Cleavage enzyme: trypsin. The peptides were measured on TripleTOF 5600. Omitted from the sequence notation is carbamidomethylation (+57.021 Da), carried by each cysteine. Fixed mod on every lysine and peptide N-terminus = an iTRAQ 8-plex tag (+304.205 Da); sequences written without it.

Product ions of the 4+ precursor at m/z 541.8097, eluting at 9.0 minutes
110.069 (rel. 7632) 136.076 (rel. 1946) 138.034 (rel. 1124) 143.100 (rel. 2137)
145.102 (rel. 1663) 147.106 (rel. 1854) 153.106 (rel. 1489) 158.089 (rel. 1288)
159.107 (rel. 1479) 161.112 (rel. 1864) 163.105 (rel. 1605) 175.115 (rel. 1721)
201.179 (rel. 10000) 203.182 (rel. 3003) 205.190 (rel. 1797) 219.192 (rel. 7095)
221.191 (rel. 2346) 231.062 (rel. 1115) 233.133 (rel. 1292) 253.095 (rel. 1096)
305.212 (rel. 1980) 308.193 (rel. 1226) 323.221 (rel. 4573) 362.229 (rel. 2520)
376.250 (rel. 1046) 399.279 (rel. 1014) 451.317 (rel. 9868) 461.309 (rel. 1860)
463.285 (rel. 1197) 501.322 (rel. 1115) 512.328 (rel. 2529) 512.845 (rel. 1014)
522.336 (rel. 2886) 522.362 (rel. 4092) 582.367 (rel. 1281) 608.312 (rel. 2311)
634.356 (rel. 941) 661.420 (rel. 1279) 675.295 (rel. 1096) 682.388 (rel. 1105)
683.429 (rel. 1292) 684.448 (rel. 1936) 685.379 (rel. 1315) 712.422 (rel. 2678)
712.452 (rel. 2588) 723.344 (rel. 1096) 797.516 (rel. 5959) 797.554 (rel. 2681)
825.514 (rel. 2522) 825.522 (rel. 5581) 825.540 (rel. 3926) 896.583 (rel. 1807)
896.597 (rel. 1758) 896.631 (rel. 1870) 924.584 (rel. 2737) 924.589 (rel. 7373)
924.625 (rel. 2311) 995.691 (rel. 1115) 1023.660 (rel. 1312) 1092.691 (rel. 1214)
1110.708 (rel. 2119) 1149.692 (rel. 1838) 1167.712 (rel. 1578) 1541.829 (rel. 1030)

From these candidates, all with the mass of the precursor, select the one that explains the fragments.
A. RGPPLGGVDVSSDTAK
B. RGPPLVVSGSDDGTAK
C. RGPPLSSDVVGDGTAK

B

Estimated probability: 99%
Peak annotations:
305.212 → whole tag
308.193 → b3++
451.317 → y1
461.309 → b1
512.328 → b7++
522.362 → y2
684.448 → a4
685.379 → b11++
712.452 → b4
825.522 → b5
896.597 → a6
924.589 → b6
1023.660 → b7
1092.691 → b8-H2O
1110.708 → b8
1149.692 → b9-H2O
1167.712 → b9
1541.829 → b13